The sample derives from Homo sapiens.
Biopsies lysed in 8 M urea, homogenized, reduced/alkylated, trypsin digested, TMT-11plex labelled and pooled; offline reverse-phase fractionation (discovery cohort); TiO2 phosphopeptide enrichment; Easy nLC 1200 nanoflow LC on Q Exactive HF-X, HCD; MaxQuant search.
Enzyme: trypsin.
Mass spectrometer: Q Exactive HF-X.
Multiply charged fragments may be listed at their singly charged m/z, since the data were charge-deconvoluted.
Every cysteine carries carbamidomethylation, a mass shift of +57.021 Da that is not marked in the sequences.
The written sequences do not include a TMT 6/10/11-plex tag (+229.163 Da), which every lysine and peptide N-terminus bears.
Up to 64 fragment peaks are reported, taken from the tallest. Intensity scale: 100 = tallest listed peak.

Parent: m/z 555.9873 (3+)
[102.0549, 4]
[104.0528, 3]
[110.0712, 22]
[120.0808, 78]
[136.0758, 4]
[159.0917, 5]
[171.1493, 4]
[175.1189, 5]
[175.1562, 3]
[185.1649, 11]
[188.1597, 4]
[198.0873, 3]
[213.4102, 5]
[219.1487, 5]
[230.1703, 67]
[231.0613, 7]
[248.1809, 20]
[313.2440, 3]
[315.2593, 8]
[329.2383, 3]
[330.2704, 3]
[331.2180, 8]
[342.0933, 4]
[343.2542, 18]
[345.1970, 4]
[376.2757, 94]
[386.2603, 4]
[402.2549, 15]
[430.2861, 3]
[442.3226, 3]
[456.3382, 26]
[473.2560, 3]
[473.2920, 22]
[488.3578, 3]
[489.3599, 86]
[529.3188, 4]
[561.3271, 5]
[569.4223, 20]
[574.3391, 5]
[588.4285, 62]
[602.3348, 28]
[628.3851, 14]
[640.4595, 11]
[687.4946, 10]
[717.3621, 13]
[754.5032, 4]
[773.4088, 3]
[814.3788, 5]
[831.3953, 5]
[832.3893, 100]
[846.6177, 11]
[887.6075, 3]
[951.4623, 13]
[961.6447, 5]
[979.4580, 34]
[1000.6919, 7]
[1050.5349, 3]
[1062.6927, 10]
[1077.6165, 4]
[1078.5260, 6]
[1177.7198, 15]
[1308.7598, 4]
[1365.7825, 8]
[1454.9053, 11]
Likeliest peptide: TAAEN(+0.98)DFVVLK
Confidence: confident
Mods: deamidation on N5
Cleavages seen: 10 of 10
From protein: Keratin, type II cytoskeletal 4 (KRT4, P19013)
Position in protein: 235-245
Labelled peaks:
m/z 376.2757: y1
m/z 489.3599: y2
m/z 588.4285: y3
m/z 687.4946: y4
m/z 331.2180: b1
m/z 402.2549: b2
m/z 473.2920: b3
m/z 602.3348: b4
m/z 717.3621: b5
m/z 832.3893: b6
m/z 979.4580: b7
m/z 1078.5260: b8
m/z 814.3788: b6-H2O
m/z 574.3391: a4
m/z 951.4623: a7
m/z 1050.5349: a8
m/z 231.0613: int N(+0.98)D
m/z 102.0549: E immonium
m/z 120.0808: F immonium
m/z 230.1703: tag ion